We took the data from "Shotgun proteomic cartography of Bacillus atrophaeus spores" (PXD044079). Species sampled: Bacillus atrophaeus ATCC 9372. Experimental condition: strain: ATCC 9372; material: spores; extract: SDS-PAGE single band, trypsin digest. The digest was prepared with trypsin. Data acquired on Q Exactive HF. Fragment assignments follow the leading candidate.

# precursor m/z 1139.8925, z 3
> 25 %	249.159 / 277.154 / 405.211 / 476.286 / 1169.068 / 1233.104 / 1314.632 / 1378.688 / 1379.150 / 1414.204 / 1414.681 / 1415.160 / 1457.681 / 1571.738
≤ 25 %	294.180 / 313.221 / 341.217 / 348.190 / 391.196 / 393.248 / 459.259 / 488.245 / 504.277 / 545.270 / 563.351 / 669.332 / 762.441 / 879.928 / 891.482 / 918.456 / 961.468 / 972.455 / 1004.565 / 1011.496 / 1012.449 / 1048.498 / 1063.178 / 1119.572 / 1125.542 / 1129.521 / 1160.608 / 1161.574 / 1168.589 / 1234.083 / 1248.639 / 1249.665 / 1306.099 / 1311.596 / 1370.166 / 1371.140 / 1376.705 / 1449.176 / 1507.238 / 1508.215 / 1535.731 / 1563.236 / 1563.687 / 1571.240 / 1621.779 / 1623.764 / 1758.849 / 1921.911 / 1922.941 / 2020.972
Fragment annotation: 249.159 [a(2)], 1457.681 [y(25)++], 277.154 [b(2)], 1571.738 [y(28)++ isotope], 1314.632 [y(22)++], 476.286 [a(5)], 405.211 [b(4)], 1378.688 [y(23)++], 1414.204 [y(24)++], 1233.104 [y(21)++], 1370.166 [y(23)-NH3++], 1168.589 [y(20)++], 1535.731 [y(27)++], 762.441 [y(7)], 393.248 [y(3)], 504.277 [b(5)], 1921.911 [y(16)], 1758.849 [y(15)], 294.180 [y(2)], 1571.240 [y(28)++], 1449.176 [y(25)-NH3++], 961.468 [y(16)++], 563.351 [y(5)], 1004.565 [y(9)], 348.190 [b(3)], 1306.099 [y(22)-NH3++], 1012.449 [b(18)-H2O++], 341.217 [int LAGV], 1507.238 [y(26)++], 2020.972 [y(17)], 1248.639 [y(11)], 891.482 [y(8)], 879.928 [y(15)++]
Sequences that fit:
  YLAGVSAQYESEVVYHNMKEDLEAQGIVFK, probability 99%
Formula: C154H233N37O49S
Monoisotopic mass: 3416.6599 Da
Mass error: -1.2 ppm
Cleavages seen: 19 of 29
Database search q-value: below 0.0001
Precursor neutral mass: 3416.656 Da
Order taken from the database: Y1-L2, S11-V13, H16-K19, E20-D21, A24-Q25, G26-I27, F29-K30